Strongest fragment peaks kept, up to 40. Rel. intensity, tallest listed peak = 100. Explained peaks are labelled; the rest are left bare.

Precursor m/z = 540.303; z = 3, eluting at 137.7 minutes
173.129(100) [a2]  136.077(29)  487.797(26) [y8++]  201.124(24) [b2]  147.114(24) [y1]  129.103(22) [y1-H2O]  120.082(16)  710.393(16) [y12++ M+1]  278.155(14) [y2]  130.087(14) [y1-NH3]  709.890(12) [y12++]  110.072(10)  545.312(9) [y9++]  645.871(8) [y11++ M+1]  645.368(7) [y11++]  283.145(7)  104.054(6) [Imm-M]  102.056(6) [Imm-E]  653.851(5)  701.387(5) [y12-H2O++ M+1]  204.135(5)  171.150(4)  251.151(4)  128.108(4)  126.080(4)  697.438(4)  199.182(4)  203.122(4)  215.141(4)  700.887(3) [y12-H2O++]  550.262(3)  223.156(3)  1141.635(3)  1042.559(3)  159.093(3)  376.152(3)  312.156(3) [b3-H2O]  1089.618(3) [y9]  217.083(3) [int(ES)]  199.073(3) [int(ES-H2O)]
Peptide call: SLESIN[+0.9840]SRLQLVMK
Estimated confidence: 85%
Mods: deamidation on N6
Elemental formula: C69H123N19O23S
Explained intensity: 72%
Cleavages seen: 6 of 13
Protein match: Large ribosomal subunit protein eL30 (RPL30, P62888)
Organism: Homo sapiens
Residues the ladder does not order: S1-L2, S4-I5, S7-V12

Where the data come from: Sample source (organism): Homo sapiens. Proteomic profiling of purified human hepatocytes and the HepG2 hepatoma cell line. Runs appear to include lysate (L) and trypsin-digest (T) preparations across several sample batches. Experimental condition: method: Q Exactive, LC-MS/MS. Enzymatic digestion was performed using trypsin. Precursor fragmentation: HCD.